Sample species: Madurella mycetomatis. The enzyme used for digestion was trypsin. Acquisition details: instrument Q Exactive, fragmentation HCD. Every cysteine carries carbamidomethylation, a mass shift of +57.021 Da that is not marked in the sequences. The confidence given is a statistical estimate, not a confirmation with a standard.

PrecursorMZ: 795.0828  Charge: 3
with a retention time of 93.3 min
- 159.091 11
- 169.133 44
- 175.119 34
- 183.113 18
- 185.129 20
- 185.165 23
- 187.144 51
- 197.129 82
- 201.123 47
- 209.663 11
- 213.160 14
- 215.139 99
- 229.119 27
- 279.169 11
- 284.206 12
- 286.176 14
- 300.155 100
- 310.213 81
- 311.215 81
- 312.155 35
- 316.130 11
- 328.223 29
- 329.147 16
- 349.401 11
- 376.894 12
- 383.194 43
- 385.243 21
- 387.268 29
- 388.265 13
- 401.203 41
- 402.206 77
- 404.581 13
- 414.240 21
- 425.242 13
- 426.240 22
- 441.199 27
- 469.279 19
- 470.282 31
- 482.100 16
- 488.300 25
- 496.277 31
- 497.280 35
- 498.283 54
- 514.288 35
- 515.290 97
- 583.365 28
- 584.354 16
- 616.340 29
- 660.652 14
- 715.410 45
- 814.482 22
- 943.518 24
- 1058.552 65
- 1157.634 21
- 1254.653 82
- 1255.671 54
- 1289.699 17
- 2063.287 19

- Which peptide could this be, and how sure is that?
  VLYAWENPGVPVDEVVNDVLR (prob. 0.99)

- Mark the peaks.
  W immonium (159.091) | y1+ (175.119) | a2+ (185.165) | b2+ (213.160) | y5-NH3++ (300.155) | int PVD (312.155) | int VND (329.147) | y3+ (387.268) | int PVDE (441.199) | y5+ (616.340) | y6+ (715.410) | y7+ (814.482) | y8+ (943.518) | y9+ (1058.552) | y10+ (1157.634) | y11+ (1254.653)